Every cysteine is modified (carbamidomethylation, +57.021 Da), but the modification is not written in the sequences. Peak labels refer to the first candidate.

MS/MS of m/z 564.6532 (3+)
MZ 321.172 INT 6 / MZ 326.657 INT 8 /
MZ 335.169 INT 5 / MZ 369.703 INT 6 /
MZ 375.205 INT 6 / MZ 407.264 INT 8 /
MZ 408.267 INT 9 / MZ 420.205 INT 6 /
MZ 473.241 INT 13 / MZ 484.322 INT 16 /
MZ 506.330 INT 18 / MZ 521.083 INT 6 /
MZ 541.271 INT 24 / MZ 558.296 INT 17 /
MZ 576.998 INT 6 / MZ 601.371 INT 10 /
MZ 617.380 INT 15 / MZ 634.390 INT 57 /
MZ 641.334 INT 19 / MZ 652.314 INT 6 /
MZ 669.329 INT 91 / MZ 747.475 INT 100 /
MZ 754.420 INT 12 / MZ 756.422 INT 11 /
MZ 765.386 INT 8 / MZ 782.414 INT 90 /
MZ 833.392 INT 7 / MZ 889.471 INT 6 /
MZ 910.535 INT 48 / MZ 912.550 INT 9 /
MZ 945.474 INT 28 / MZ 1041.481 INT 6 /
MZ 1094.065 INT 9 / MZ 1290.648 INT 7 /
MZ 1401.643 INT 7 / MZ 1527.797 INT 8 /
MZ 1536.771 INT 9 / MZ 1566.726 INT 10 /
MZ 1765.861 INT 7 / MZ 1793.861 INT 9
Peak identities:
y3: 407.264
y4: 506.330
y5: 634.390
y6: 747.475
y7: 910.535
b5: 541.271
b6: 669.329
b6^2: 335.169
b7: 782.414
b8: 945.474
b8^2: 473.241
b6-NH3^2: 326.657
b7-NH3: 765.386
a6: 641.334
a7: 754.420
Proposed peptide: GTRPEQLYIQVFLK [0.99]
Elemental formula: C79H126N20O21
Precursor error: -1.7 ppm
Explained intensity: 71%
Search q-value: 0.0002
Observed mass: 1690.938 Da
Residues the ladder does not order: G1-E5, F12-K14

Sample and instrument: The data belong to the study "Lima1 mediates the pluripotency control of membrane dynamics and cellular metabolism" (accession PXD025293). Sample from Mus musculus. Experimental condition: treatment: proximity-dependent biotinylation of Lima1 interactors; extract: anti-biotin antibody enrichment of biotinylated peptides. The digesting enzyme was trypsin. Instrument | timsTOF Pro. Note that fragments of known charge are reported as if singly charged.